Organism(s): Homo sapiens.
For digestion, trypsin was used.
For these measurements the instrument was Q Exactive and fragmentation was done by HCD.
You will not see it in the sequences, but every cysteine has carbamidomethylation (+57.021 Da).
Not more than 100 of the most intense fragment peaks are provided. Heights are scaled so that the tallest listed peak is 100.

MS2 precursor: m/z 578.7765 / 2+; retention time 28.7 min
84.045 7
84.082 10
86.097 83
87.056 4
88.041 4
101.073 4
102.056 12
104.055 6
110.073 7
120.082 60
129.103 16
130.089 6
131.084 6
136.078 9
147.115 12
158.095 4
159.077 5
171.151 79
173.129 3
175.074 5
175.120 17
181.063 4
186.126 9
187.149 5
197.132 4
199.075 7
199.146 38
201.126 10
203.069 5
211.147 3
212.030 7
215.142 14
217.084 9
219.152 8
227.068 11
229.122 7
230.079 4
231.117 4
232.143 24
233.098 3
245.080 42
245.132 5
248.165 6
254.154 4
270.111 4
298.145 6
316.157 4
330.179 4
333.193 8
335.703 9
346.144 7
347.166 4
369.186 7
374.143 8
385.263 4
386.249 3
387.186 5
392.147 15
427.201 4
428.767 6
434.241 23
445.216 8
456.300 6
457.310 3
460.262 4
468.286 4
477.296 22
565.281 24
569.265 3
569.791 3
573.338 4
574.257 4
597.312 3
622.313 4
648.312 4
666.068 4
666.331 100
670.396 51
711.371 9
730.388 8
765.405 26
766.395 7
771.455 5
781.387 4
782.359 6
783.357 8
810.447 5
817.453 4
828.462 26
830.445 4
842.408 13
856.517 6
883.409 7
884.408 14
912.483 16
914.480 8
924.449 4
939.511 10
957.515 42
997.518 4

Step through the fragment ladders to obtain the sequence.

Charge 2+ and m/z 578.7765 put the neutral mass of the precursor at 1155.538 Da.

y series from the C-terminal end, starting value H2O + H+ (19.018):
y1 175.120: +156.102 = R
y3 333.193: +158.073 = a gap that could be A + S, or G + T
y4 434.241: +101.048 = T
y5 565.281: +131.040 = M
y6 666.331: +101.050 = T
y7 765.405: +99.074 = V
y8 912.483: +147.078 = F
Spacing between the final y ion and MH+: 244.06 = a gap that could be D + E

b ions in order from the N-terminus, measured from a proton (1.007):
b2 245.080: +244.073 = a gap that could be D + E, or M(+15.99) + P
b3 392.147: +147.067 = F

These steps get as far as (244.073 Da)FVTMT(158.073 Da)R, leaving the gaps open.

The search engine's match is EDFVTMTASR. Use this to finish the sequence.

244.073 = ED (calculated 244.070)
158.073 = AS (calculated 158.069)
Its calculated mass is 1155.523 Da, and the precursor gives 1155.538.

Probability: 99%
Peak identities:
- 175.120: y1 +R
- 333.193: y3 +AS
- 434.241: y4 +T
- 565.281: y5 +M
- 666.331: y6 +T
- 765.405: y7 +V
- 912.483: y8 +F
- 245.080: b2 +ED
- 392.147: b3 +F
- 158.095: y1-NH3
- 245.132: y2-NH3
- 648.312: y6-H2O
- 227.068: b2-H2O
- 374.143: b3-H2O
- 574.257: b5-H2O
- 102.056: a1
- 217.084: a2
- 84.045: imm E-H2O
- 88.041: imm D
- 104.055: imm M
- 120.082: imm F